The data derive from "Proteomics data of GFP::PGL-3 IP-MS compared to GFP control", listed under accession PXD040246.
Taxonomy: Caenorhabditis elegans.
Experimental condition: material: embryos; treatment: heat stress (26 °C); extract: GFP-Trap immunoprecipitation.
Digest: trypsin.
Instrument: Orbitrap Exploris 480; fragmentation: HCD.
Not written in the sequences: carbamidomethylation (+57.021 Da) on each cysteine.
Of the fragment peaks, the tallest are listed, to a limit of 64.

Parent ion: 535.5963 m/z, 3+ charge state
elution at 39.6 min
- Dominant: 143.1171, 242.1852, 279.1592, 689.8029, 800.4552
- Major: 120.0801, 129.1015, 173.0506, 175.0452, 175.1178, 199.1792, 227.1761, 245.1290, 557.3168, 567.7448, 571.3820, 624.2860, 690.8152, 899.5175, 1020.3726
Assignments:
175.1178 y1 +R
557.3168 y4 +PRE
279.1592 y4^2+
567.7448 y9^2+
624.2860 y10^2+ +I
689.8029 y11^2+ +M
227.1761 b2 +LL
199.1792 a2
245.1290 internal LM
Candidates, best first:
1) LLMIMDSEDPRER [90%]
Calculated monoisotopic mass: 1603.7698 Da
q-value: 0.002
Protein match: Serine/threonine protein phosphatase 2A regulatory subunit (pptr-2, A9UJN4)
Residues: 238-250
Taxon: Caenorhabditis elegans
Measured neutral mass: 1603.767 Da